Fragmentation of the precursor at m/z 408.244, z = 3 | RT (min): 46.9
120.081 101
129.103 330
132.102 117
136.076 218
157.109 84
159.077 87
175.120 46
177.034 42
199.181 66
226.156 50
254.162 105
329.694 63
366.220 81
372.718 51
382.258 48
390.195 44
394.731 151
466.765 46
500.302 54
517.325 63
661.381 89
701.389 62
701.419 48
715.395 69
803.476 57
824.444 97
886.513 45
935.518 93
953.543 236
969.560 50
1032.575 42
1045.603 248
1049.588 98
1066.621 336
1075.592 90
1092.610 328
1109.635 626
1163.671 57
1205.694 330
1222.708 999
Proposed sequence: RPKYSFRRL
ID confidence: high, 99%
Mods: none
Formula: C56H91N19O12
Share of listed intensity explained: 23%
Protein: P2X purinoceptor 7 (P2RX7, Q99572)
Position in protein: 270-278
Observed mass: 1221.710 Da
Order not fixed by the main ion series: Y4-R7
Assignments: F immonium (120.08), y1+ (132.10), Y immonium (136.08), b2+ (254.16), b3+ (382.26), y5-NH3+ (661.38), y6-NH3+ (824.44), b7+ (935.52), y7+ (969.56), y8-NH3+ (1049.59), y8+ (1066.62)

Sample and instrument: Sample source (organism): Homo sapiens. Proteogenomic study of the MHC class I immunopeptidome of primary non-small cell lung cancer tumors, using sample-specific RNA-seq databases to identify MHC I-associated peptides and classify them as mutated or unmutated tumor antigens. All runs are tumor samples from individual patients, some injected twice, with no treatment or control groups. Conditions of this sample: material: lung tumor tissue; clinical group: non-small cell lung carcinoma; extract: MHC class I immunoprecipitation (W6/32), eluted peptides. No enzymatic digestion preceded the measurement of these peptides. Which instrument? orbitrap.